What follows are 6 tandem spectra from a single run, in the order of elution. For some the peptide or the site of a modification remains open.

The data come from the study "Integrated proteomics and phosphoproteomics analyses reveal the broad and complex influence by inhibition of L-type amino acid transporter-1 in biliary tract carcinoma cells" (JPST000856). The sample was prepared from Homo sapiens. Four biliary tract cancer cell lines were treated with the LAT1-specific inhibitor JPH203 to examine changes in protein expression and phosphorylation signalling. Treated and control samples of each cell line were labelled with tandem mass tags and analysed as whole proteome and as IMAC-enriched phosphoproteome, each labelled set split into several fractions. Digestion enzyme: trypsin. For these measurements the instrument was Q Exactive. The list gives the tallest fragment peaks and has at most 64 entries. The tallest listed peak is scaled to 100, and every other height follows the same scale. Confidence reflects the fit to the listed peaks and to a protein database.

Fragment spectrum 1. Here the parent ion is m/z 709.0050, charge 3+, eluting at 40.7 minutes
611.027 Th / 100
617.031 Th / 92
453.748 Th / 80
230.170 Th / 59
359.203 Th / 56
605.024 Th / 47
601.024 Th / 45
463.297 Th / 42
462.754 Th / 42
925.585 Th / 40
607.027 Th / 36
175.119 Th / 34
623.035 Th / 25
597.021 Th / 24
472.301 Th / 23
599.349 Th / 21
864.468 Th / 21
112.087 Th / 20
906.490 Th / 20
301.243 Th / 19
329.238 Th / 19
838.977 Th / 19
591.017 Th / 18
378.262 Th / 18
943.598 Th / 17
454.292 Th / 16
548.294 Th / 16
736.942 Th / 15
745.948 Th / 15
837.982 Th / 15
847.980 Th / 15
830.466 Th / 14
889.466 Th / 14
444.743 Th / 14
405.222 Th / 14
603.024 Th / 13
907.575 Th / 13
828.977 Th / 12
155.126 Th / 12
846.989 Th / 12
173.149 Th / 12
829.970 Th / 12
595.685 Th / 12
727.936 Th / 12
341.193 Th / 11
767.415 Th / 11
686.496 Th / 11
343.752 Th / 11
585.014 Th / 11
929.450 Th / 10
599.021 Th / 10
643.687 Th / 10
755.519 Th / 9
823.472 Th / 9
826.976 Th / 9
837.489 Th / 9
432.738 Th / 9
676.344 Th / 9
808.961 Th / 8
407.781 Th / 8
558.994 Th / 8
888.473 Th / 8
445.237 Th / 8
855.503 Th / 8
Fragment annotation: y1 +R = 175.119; y3 +PS = 359.203; b1 +(tmt)-V = 329.238; b2 +K(tmt) = 686.496; b2^2 = 343.752; y3-H2O = 341.193; y7-H3PO4^2 = 405.222; y8-H3PO4 = 906.490; y8-H3PO4^2 = 453.748; b3-H3PO4 = 755.519; b3-H3PO4^2 = 378.262; a1 = 301.243; precursor-H3PO4^3 = 676.344; Imm-R-NH3 = 112.087; whole tag = 230.170
Candidate peptides: {"(tmt)-VK(tmt)S(ph)ST(ph)PPRQS(ph)PSR": 0.65, "(tmt)-VK(tmt)S(ph)S(ph)TPPRQS(ph)PSR": 0.25, "(tmt)-VK(tmt)SS(ph)T(ph)PPRQS(ph)PSR": 0.10}
Taxon: Homo sapiens

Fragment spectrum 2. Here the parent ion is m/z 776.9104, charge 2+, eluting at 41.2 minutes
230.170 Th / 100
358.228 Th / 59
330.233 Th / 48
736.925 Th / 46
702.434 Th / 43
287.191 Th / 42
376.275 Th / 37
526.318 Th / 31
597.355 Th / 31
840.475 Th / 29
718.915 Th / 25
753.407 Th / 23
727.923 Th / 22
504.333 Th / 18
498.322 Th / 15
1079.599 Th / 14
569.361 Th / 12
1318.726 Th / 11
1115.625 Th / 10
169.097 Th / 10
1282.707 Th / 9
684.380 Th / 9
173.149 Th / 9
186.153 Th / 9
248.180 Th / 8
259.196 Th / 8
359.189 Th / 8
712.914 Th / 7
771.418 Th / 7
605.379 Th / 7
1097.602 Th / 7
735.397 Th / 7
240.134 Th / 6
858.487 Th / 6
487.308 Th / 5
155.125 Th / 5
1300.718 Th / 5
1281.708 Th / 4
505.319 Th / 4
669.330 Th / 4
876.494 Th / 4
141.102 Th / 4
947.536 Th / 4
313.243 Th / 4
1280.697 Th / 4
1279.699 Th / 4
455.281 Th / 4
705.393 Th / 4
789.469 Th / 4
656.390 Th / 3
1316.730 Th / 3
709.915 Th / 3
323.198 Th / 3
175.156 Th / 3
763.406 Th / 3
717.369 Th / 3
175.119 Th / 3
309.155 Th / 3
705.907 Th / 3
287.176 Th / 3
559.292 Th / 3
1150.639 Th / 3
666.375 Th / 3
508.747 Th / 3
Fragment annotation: y1 +K(tmt) = 376.275; y2 +Q = 504.333; y3 +T = 605.379; y4 +P = 702.434; b1 +(tmt)-G = 287.191; b2 +A = 358.228; b3 +P = 455.281; b4 +A = 526.318; b5 +A = 597.355; b6 +S = 684.380; y2-NH3 = 487.308; y6-H3PO4 = 858.487; b6-H2O = 666.375; b7-H3PO4 = 753.407; a1 = 259.196; a2 = 330.233; a4 = 498.322; a5 = 569.361; a6 = 656.390; precursor-H3PO4^2 = 727.923; internal AP-CO = 141.102; internal AP = 169.097; internal APA = 240.134; whole tag = 230.170
Candidate peptides: {"(tmt)-GAPAASS(ph)PTQK(tmt)": 0.70, "(tmt)-GAPAAS(ph)SPTQK(tmt)": 0.30}
Taxon: Homo sapiens

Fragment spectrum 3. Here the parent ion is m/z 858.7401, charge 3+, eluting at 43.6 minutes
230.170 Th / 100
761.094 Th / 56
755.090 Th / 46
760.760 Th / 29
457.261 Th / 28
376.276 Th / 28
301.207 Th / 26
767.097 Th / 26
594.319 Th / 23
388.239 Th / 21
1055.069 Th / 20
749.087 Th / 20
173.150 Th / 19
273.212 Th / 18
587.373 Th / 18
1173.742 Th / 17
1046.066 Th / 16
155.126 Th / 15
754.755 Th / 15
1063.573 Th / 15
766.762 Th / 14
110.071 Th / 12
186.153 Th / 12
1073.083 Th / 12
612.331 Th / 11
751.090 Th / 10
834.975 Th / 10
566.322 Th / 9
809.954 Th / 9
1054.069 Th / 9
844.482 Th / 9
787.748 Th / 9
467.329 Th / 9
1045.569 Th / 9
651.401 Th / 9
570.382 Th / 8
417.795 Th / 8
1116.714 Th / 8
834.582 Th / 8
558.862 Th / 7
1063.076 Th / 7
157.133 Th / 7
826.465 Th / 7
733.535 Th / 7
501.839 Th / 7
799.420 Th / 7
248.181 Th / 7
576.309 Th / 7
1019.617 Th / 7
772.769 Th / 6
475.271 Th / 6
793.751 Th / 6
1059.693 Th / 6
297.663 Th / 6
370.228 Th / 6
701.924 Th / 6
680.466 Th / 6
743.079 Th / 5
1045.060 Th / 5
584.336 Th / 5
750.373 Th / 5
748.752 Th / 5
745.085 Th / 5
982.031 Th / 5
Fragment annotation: y1 +K(tmt) = 376.276; y2 +K(tmt) = 733.535; y3 +T = 834.582; y3^2 = 417.795; y4^2 +V = 467.329; b1 +(tmt)-A = 301.207; b2 +S = 388.239; b3 +S = 475.271; b4 +H = 612.331; y5-H3PO4^2 = 501.839; y6-H3PO4 = 1059.693; y7-H3PO4 = 1116.714; y7-H3PO4^2 = 558.862; y8-H3PO4 = 1173.742; y8-H3PO4^2 = 587.373; y9-H3PO4^2 = 651.401; y10-H3PO4^2 = 701.924; b2-H2O = 370.228; b3-H2O = 457.261; b4-H2O = 594.319; b4-H2O^2 = 297.663; a1 = 273.212; a4 = 584.336; Imm-H = 110.071; whole tag = 230.170
Candidate peptides: {"(tmt)-ASSHS(ph)S(ph)QTQGGGS(ph)VTK(tmt)K(tmt)": 0.80, "(tmt)-ASSHS(ph)SQT(ph)QGGGS(ph)VTK(tmt)K(tmt)": 0.05}
Taxon: Homo sapiens

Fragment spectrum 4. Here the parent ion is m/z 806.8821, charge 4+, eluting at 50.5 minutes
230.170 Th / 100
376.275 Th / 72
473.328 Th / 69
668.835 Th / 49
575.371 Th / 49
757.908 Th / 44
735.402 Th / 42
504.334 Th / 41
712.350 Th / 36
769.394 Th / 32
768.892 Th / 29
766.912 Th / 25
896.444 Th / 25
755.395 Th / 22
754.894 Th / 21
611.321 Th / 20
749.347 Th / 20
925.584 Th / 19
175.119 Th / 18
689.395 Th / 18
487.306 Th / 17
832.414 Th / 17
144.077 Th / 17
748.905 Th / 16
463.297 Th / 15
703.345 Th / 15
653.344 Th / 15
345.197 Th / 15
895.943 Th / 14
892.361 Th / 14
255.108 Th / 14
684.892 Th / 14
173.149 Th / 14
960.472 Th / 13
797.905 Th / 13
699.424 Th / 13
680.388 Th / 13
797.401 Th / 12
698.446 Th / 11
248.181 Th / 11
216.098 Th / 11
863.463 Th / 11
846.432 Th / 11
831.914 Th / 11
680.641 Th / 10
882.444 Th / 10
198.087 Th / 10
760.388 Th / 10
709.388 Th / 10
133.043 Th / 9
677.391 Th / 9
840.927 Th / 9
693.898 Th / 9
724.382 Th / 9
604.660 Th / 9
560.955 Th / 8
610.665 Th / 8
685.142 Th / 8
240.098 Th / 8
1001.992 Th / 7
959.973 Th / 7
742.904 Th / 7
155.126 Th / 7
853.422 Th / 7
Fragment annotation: y1 +K(tmt) = 376.275; y2 +Q = 504.334; y3 +A = 575.371; y4 +C(cam) = 735.402; y5 +Q = 863.463; b1 +(tmt)-D = 345.197; b5 = 749.347; b7^2 +K(tmt)D = 611.321; b8^2 +D = 668.835; b9^2 +S = 712.350; b10^2 +L = 768.892; b11^2 +G = 797.401; y2-NH3 = 487.306; y5-NH3 = 846.432; b9-H2O^2 = 703.345; b12-H3PO4^2 = 831.914; b13-H3PO4^2 = 895.943; b14-H3PO4^2 = 959.973; Imm-C(cam) = 133.043; whole tag = 230.170; b10^2 iso1 = 769.394; b11^2 iso1 = 797.905; b12-H3PO4^2 iso1 = 832.414; b13-H3PO4^2 iso1 = 896.444; b14-H3PO4^2 iso1 = 960.472
Candidate peptides: {"(tmt)-DTTSDK(tmt)DDSLGS(ph)QQTNEQC(cam)AQK(tmt) at M+1": 0.95}
Formula: C118[13C]12H215N33[15N]3O54PS | Taxon: Homo sapiens

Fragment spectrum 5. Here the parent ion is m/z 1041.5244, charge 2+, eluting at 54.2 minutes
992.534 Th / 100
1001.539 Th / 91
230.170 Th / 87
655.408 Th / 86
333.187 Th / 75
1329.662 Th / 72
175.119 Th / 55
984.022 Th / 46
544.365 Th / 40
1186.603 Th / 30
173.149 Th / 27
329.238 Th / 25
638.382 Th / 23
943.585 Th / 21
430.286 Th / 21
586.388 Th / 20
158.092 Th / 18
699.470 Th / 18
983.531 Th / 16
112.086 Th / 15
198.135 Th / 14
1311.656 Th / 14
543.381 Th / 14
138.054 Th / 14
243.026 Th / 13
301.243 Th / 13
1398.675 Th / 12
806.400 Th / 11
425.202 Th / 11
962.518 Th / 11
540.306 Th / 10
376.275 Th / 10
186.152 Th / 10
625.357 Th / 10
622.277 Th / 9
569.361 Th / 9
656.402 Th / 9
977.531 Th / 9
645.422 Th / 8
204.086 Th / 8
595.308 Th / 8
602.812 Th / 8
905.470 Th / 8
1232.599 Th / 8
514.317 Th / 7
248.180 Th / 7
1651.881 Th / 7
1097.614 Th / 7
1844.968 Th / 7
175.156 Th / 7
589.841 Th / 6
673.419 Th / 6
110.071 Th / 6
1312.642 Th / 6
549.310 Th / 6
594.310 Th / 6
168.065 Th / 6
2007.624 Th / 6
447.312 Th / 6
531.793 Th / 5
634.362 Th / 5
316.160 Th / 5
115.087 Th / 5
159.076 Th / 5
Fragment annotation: y1 +R = 175.119; y3 +SA = 333.187; y6 +SSD = 622.277; y8 +AI = 806.400; y9 +V = 905.470; b1 +(tmt)-V = 329.238; b2 +T = 430.286; b3 +R = 586.388; b4 +S = 673.419; y1-NH3 = 158.092; y3-NH3 = 316.160; y13-H3PO4 = 1311.656; y14-H3PO4 = 1398.675; b3-NH3 = 569.361; b4-H2O = 655.408; b8-H3PO4^2 = 540.306; b9-H3PO4^2 = 589.841; b10-H3PO4^2 = 625.357; b14-H3PO4 = 1651.881; a1 = 301.243; a4 = 645.422; precursor-H3PO4^2 = 992.534; internal SA = 159.076; Imm-R-NH3 = 112.086; whole tag = 230.170
Candidate peptides: {"(tmt)-VTRSPPT(ph)Q(deam)VAISSDSAR": 0.90}
Formula: C81[13C]4H146N24[15N]O33P | Taxon: Homo sapiens

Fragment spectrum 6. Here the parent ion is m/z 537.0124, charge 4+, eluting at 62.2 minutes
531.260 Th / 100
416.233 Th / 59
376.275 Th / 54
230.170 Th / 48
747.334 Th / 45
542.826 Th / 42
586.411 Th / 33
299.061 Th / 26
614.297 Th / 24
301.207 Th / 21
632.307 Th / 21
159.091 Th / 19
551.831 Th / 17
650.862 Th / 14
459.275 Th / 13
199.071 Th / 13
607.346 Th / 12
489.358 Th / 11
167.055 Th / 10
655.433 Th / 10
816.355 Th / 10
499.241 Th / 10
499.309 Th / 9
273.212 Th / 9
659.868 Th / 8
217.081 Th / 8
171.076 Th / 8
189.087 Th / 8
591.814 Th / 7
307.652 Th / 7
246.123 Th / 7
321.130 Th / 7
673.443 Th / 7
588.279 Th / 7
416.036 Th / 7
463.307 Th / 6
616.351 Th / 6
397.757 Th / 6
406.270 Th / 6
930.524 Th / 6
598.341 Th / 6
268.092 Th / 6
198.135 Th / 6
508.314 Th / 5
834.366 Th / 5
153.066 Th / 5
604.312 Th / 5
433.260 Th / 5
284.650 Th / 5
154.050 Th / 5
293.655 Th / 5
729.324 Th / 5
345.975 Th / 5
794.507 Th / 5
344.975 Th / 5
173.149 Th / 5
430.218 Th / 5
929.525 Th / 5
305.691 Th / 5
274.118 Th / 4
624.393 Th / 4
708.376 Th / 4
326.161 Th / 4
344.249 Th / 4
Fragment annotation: y1 +K(tmt) = 376.275; y2 +L = 489.358; y3 +P = 586.411; y4 +S = 673.443; y6^2 +WR = 508.314; y7^2 +S(ph) = 591.814; b1 +(tmt)-A = 301.207; b2 +D = 416.233; b3 +D = 531.260; b4 +T = 632.307; b5 +D = 747.334; b6 +S = 834.366; y4-H2O = 655.433; y5-H2O^2 = 406.270; y6-H2O^2 = 499.309; y7-H3PO4^2 = 542.826; y8-H3PO4^2 = 607.346; y9-H3PO4^2 = 650.862; y10-H3PO4^2 = 708.376; b4-H2O = 614.297; b5-H2O = 729.324; b6-H2O = 816.355; a1 = 273.212; a4 = 604.312; internal DT-CO = 189.087; internal DT-H2O = 199.071; internal DT = 217.081; internal WRS = 430.218; Imm-W = 159.091; whole tag = 230.170
Candidate peptides: {"(tmt)-ADDTDSQ(deam)S(ph)WRSPLK(tmt)": 0.75, "(tmt)-ADDTDSQSWRS(ph)PLK(tmt) at M+1": 0.10, "(tmt)-ADDTDSQS(ph)WRSPLK(tmt) at M+1": 0.05}
Taxon: Homo sapiens